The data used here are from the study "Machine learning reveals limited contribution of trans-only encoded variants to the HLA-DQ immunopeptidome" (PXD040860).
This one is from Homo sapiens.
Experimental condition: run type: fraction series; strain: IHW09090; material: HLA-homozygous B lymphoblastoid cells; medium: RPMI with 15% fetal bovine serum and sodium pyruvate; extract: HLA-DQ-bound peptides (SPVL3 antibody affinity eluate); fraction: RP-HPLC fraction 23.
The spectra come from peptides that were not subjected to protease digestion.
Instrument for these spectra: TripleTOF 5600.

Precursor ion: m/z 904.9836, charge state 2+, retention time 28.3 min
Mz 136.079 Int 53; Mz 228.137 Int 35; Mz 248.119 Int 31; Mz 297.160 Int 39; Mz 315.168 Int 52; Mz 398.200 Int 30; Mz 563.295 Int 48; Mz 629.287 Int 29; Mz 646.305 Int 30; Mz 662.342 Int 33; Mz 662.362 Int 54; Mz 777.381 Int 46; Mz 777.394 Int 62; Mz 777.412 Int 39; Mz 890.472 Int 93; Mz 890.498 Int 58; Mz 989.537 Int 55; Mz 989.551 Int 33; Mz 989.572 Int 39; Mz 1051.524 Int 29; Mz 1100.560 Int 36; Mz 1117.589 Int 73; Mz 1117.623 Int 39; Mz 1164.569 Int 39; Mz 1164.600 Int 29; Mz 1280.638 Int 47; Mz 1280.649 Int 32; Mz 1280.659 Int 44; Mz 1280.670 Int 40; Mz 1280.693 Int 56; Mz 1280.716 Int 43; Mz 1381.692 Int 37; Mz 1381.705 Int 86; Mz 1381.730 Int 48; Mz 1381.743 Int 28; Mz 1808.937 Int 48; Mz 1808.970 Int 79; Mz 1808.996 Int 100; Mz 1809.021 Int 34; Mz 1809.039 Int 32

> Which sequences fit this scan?
#1 LNSLTYQVLDVQRYP, probability 0.99

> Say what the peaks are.
890.472 = y7, 1381.705 = y11, 1117.589 = y9, 777.394 = y6, 989.537 = y8, 662.362 = y5, 315.168 = b3, 563.295 = y4, 1280.659 = y10, 297.160 = b3-H2O, 1100.560 = y9-NH3, 228.137 = b2

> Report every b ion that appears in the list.
b2 and b3.

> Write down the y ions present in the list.
y4, y5, y6, y7, y8, y9, y10 and y11.

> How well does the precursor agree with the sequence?
The theoretical m/z is 904.9807, which gives an error of +3.2 ppm.

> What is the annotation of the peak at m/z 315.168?
The m/z 315.168 peak is b3, meaning the first 3 residues (LNS), charge 1+.